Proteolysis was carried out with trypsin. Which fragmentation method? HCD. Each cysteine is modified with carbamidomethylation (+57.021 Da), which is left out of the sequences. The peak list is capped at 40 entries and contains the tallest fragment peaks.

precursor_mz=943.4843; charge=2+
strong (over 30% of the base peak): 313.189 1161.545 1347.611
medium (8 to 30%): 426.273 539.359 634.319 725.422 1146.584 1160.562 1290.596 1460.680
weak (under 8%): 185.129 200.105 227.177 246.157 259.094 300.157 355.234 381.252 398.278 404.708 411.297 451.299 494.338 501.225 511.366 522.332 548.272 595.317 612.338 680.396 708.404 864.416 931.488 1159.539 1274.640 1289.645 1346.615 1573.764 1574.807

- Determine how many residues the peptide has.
  Length: 18 residues.

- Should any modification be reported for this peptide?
  Yes, the peptide is modified: deamidation on Q12.

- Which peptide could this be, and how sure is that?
  1) LAQLLGEPAETQ(+0.98)GTTEAR: 99%

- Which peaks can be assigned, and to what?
    185.13 b2
  200.11 int AQ
  227.18 int LL
  246.16 y2
  300.16 int LGE
  313.19 b3
  355.23 int QLL
  398.28 a4
  426.27 b4
  511.37 a5
  522.33 b5-17
  539.36 b5
  634.32 y6
  708.40 b7-17
  725.42 b7
  864.42 y8
  1161.55 y11
  1290.60 y12
  1347.61 y13

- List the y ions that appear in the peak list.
  y2, y6, y8, y11, y12 and y13.

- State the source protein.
  Growth arrest and DNA damage-inducible protein GADD45 beta (GADD45B, O75293), residues 98 to 115.